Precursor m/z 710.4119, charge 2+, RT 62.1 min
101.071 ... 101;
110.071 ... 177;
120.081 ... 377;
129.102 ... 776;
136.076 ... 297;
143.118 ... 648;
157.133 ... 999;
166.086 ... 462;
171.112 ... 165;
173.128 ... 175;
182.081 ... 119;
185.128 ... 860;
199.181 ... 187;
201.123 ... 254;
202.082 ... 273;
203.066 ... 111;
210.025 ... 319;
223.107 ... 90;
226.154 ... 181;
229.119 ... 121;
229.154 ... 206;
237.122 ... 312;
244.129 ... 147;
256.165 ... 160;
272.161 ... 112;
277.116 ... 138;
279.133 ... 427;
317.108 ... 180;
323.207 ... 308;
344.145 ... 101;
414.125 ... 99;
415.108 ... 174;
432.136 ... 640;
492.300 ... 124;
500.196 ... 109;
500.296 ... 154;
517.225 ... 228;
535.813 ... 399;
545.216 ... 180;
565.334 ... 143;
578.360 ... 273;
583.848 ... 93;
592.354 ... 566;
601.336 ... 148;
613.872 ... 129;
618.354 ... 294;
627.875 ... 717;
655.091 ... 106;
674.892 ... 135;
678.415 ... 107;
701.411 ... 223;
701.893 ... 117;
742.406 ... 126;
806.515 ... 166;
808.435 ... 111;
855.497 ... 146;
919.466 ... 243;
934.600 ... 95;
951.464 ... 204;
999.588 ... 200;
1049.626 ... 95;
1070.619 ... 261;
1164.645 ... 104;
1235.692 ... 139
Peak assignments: 157.133 a2, 185.128 b2, 627.875 b12++, 592.354 b11++, 166.086 y1, 535.813 b10++, 120.081 immonium F, 237.122 y2, 618.354 y11++, 1070.619 b10, 201.123 internal SI, 701.411 p-H2O++, 173.128 internal SI-CO, 806.515 y7, 256.165 b3, 244.129 internal DK, 855.497 b8, 565.334 y5, 1235.692 y11, 674.892 y12++, 742.406 b7, 492.300 b9++, 701.893 p-NH3++, 272.161 internal SIA, 678.415 y6, 1164.645 y10, 1049.626 y9, 934.600 y8, 583.848 b11-NH3++
Rank 1: ALADDKKLKSIAF [0.99]
Mods: none | Calculated mass: 1418.8133 Da | Precursor error: -2.9 ppm | Explained intensity: 50% | Bonds covered: 12 of 12 | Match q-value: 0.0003 | Species: Homo sapiens | Observed mass: 1418.809 Da

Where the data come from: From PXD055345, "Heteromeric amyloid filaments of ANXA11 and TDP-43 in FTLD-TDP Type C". Organism: Homo sapiens. Conditions of this sample: material: prefrontal cortex, sarkosyl-insoluble filament extract; clinical group: FTLD-TDP type C; extract: sarkosyl-insoluble, chymotrypsin digest; fraction: 1. Digestion enzyme: chymotrypsin. Tandem mass spectra were obtained on Q Exactive Plus by means of HCD fragmentation.